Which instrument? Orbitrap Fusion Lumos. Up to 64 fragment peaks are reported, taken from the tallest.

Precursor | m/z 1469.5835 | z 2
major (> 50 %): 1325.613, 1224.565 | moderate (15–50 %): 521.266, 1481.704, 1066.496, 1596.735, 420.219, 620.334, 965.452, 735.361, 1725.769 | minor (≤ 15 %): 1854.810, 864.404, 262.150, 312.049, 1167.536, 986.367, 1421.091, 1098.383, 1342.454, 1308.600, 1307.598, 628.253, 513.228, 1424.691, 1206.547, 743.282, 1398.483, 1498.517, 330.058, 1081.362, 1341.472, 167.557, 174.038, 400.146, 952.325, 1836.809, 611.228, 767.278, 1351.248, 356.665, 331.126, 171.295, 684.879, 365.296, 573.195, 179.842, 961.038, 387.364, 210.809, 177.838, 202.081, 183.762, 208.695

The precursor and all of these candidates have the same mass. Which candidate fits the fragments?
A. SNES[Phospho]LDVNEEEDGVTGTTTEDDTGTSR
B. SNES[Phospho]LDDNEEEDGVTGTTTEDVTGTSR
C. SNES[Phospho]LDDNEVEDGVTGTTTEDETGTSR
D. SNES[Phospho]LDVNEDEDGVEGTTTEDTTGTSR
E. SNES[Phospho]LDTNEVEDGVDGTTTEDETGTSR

Candidate B.

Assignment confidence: near certain
Ion assignments: {"b2": 202.08, "y2": 262.15, "b3": 331.13, "b4-H3PO4": 400.15, "y4": 420.22, "b5-H3PO4": 513.23, "y5": 521.27, "y6": 620.33, "b6-H3PO4": 628.25, "y7": 735.36, "b7-H3PO4": 743.28, "y8": 864.40, "y9": 965.45, "b9-H3PO4": 986.37, "y10": 1066.50, "y11": 1167.54, "y12-H2O": 1206.55, "y12": 1224.57, "y13-H2O": 1307.60, "y13-NH3": 1308.60, "y13": 1325.61, "y14": 1424.69, "y15": 1481.70, "y16": 1596.74, "y17": 1725.77, "y18-H2O": 1836.81, "y18": 1854.81}